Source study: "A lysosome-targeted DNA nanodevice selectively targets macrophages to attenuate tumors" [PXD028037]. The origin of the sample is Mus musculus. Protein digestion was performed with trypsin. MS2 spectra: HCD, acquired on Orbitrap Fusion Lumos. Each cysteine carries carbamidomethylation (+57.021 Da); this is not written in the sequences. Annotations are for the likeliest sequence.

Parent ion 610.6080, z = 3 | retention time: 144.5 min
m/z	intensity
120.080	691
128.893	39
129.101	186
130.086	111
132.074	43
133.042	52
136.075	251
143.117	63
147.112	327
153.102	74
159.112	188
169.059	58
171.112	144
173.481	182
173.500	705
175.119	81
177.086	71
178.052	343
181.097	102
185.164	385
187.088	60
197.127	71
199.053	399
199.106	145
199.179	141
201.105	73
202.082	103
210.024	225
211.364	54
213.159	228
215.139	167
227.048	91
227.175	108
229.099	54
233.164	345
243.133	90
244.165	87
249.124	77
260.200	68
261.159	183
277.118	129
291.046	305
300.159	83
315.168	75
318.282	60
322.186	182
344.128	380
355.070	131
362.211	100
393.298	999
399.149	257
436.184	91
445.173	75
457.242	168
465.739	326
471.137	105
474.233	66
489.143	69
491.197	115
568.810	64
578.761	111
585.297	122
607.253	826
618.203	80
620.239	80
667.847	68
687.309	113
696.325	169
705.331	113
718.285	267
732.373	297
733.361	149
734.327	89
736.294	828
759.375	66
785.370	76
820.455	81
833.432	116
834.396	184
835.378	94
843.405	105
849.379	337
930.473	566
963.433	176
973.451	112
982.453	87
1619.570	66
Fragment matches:
mz,ion
147.112,y1 +K
436.184,y3 +CE
607.253,y5 +GN
736.294,y6 +E
849.379,y7 +I
261.159,b2 +LF
362.211,b3 +T
705.331,b6 +PMD
129.101,y1-H2O
130.086,y1-NH3
718.285,y6-H2O
687.309,b6-H2O
834.396,b7-H2O
963.433,b8-H2O
233.164,a2
344.128,internal-PMD
445.173,internal-TPMD
491.197,internal-PMDF
620.239,internal-PMDFE
120.080,Imm-F
133.042,Imm-C(cam)
Top hit: LFTPMDFEIEGNCEK
Confidence: 99%
Runners-up: n/a
PTMs: only the fixed ones; Elemental formula: C80H120N18O27S2; Calculated mass: 1828.8012 Da; Mass error: +0.5 ppm; Explained intensity: 35%; Cleavages seen: 8 of 14; Protein: Nuclear autoantigen Sp-100 (Sp100, O35892); Protein's organism: Mus musculus; Observed mass: 1828.802 Da; Order not shown by the fragments: L1-F2, P4-D6, F7-E8, G11-N12, C13-E14